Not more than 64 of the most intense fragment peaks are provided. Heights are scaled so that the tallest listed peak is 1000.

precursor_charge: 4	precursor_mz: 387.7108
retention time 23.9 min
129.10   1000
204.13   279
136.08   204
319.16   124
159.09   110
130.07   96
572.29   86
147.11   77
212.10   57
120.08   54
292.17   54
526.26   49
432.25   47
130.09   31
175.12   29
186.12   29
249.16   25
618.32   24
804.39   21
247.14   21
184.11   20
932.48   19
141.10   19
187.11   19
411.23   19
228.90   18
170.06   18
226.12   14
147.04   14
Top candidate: IYKPNKADWLDGK
Estimated confidence: secure
Theoretical neutral mass: 1546.8144 Da | Explained intensity: 88% | Backbone bonds with an ion: 7 of 12 | Species: Caulobacter vibrioides | Observed mass: 1546.814 Da
Peak annotations: 129.10: y1-H2O; 130.09: y1-NH3; 136.08: Imm-Y; 147.11: y1; 159.09: Imm-W; 184.11: int. PN-CO; 186.12: y2-H2O; 187.11: y2-NH3; 204.13: y2; 212.10: int. PN; 249.16: a2; 292.17: int. YK; 319.16: y3; 411.23: int. PNKA; 432.25: y4; 526.26: int. PNKAD; 572.29: y10++; 804.39: y7; 932.48: y8

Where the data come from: Organism(s): Caulobacter vibrioides. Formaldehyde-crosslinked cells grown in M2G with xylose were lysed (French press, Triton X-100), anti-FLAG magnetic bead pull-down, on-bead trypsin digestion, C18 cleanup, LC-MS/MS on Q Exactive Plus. The proteins were cleaved with trypsin. Fragment spectra were generated by HCD and measured on Q Exactive Plus.